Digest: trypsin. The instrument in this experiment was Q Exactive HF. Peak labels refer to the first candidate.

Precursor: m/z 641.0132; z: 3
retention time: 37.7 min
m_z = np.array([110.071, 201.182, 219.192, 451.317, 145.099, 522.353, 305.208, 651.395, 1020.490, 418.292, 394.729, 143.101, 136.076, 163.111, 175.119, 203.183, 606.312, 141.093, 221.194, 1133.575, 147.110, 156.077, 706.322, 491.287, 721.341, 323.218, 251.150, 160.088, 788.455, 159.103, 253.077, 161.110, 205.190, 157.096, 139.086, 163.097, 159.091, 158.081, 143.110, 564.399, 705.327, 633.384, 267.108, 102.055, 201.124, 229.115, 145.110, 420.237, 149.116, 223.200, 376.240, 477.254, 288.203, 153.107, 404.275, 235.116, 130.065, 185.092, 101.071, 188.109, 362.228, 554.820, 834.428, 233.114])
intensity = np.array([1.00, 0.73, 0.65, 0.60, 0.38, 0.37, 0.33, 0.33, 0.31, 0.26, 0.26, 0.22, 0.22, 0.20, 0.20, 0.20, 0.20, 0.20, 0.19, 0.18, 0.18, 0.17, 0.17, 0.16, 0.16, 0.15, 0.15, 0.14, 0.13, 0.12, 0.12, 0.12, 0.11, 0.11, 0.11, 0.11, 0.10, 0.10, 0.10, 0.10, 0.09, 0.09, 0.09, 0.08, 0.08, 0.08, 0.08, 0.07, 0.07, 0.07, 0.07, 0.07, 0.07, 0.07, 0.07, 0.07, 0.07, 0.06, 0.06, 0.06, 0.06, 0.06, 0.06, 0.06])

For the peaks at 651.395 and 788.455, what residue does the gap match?
The distance between the peaks is 137.060, which fits the residue mass of histidine (H), 137.059.

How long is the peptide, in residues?
The peptide has 11 residues.

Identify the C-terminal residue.
Lysine, K.

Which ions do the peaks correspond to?
imm(H)	110.071
y1+	451.317
y2+	522.353
y3+	651.395
b6+	1020.490
y4++	394.729
b2+	606.312
b7+	1133.575
b1+	491.287
b3+	721.341
y4+	788.455
imm(W)	159.091
y3-H2O+	633.384
imm(E)	102.055
b4+	834.428

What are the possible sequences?
(+304.21)-WN(+0.98)DIADLHEAK(+304.21)
Conf.: firm